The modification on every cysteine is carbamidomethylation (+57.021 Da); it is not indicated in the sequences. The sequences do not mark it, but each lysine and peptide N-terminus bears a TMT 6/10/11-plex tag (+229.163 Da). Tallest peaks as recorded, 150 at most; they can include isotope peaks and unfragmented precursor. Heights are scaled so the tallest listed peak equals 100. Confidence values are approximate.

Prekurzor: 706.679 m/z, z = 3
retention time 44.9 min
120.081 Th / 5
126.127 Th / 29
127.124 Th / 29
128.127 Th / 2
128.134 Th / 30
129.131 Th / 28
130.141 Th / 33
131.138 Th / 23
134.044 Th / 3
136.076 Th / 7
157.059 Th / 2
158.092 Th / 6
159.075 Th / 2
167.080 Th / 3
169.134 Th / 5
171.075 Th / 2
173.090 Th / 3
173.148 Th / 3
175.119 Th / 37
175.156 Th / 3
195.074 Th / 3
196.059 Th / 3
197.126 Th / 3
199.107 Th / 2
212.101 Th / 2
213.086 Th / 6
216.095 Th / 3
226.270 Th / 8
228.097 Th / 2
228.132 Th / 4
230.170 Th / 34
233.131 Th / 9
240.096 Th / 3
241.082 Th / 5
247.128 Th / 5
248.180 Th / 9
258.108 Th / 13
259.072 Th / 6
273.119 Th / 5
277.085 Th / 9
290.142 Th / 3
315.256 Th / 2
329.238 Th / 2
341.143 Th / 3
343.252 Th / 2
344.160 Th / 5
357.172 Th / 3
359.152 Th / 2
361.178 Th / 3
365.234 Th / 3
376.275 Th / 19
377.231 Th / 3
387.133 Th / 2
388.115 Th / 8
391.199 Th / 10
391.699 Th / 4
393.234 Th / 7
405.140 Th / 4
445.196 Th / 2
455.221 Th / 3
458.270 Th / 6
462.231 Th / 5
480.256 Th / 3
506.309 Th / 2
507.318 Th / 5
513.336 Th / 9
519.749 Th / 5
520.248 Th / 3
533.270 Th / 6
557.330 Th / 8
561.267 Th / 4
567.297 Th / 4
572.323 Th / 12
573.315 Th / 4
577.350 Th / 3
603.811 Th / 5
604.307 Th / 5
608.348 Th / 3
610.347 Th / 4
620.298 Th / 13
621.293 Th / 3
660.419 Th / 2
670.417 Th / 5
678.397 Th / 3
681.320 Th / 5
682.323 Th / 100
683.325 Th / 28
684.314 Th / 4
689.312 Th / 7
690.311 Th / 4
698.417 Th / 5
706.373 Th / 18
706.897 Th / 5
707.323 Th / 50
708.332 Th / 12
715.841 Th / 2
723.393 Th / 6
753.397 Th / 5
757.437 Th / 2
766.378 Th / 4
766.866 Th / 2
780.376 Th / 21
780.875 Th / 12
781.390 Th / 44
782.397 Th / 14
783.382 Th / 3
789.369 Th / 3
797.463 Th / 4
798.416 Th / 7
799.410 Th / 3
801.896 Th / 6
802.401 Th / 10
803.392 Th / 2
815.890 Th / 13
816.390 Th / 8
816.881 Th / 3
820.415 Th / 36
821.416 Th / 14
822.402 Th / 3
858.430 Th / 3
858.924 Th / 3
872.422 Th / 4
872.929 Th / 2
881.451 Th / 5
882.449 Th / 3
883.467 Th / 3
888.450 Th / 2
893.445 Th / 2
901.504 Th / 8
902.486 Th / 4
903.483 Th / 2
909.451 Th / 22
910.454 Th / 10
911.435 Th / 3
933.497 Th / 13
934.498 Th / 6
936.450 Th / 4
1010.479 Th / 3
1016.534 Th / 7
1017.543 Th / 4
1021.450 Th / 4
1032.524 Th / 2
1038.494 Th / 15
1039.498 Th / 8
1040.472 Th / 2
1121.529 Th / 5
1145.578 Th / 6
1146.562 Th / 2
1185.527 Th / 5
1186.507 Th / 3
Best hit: YSSDVQEM(ox)ILSSATADR (confidence 99%)
Elemental formula: C85[13C]4H145N22[15N]O34S
Explained intensity: 58%
Bonds covered: 14 of 16
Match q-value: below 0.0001
Order not fixed by the main ion series: L10-S11
Fragment annotation: tag reporter 126.127; tag reporter 127.124; tag reporter 128.127; tag reporter 128.134; tag reporter 129.131; tag reporter 130.141; tag reporter 131.138; Imm-Y 136.076; y1-NH3 158.092; SA internal 159.075; AT internal 173.090; y1 175.119; VQ internal 228.132; tag ion 230.170; QE-H2O internal 240.096; QE internal 258.108; EM(ox)-H2O internal 259.072; y2-NH3 273.119; EM(ox) internal 277.085; y2 290.142; y3-NH3 344.160; y3 361.178; a1 365.234; QEM(ox)-H2O internal 387.133; b1 393.234; QEM(ox) internal 405.140; y4 462.231; y5 533.270; b3 567.297; y6 620.298; b4 682.323; b4 isotope 683.325; a5 753.397; b5 781.390; b5 isotope 782.397; y8-H2O 802.401; y8-NH3 803.392; y8 820.415; y8 isotope 821.416; a6 881.451; a6 isotope 882.449; b6 909.451; b6 isotope 910.454; y9 933.497; y9 isotope 934.498; y10-CH4SO 1016.534; y10-CH4SO isotope 1017.543; b7 1038.494; b7 isotope 1039.498; b8-CH4SO 1121.529; y11-CH4SO 1145.578; b8 1185.527

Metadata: Taxon: Homo sapiens. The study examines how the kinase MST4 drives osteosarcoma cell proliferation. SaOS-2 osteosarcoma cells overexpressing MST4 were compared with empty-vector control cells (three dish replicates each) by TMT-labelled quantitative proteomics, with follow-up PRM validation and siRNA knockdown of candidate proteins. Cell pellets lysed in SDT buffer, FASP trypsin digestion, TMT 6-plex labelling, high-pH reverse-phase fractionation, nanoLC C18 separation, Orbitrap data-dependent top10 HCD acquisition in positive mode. Experimental condition: strain: SaOS-2; material: osteosarcoma cells; tmt mix: MST4 overexpression and empty vector control, three replicates each. Protease for the digest: trypsin. Recorded with HCD fragmentation (instrument: Orbitrap Fusion).